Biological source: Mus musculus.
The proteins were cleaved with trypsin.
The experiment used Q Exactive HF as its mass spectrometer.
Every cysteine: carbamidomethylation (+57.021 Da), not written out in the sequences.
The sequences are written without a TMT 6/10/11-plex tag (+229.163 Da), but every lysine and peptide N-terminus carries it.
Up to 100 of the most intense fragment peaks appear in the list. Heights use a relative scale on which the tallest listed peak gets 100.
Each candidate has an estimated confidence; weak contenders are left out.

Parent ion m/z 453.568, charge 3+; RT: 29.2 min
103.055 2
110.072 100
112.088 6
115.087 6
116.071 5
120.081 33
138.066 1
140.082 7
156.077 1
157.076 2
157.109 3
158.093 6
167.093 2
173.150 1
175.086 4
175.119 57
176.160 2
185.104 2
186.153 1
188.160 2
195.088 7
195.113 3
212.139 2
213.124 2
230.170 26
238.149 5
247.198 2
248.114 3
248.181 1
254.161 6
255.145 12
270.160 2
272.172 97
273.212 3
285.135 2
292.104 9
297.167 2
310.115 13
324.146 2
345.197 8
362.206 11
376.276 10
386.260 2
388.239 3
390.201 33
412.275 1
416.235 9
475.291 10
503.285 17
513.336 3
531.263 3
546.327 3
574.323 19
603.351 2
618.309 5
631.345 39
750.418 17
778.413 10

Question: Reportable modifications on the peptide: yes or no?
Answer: Negative.

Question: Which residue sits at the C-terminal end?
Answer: R, that is, arginine.

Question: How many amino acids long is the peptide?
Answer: The peptide has 10 residues.

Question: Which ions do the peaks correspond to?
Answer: 175.119 [y1]; 272.172 [y2]; 390.201 [b1]; 503.285 [b2]; 574.323 [b3]; 631.345 [b4]; 778.413 [b5]; 157.109 [y1-H2O]; 158.093 [y1-NH3]; 254.161 [y2-H2O]; 255.145 [y2-NH3]; 362.206 [a1]; 475.291 [a2]; 546.327 [a3]; 603.351 [a4]; 750.418 [a5]; 167.093 [internal HG-CO]; 195.088 [internal HG]; 285.135 [internal FH]; 310.115 [internal HGD]; 110.072 [imm H]; 112.088 [imm R-NH3]; 120.081 [imm F]; 230.170 [tag ion]

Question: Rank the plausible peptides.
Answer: CIAGFHGDPR
Est. probability: 0.99

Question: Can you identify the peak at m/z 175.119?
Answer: m/z: 175.119 | Ion: y1 | Description: the last residue (R), charge 1+

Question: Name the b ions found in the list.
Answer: b1, b2, b3, b4 and b5.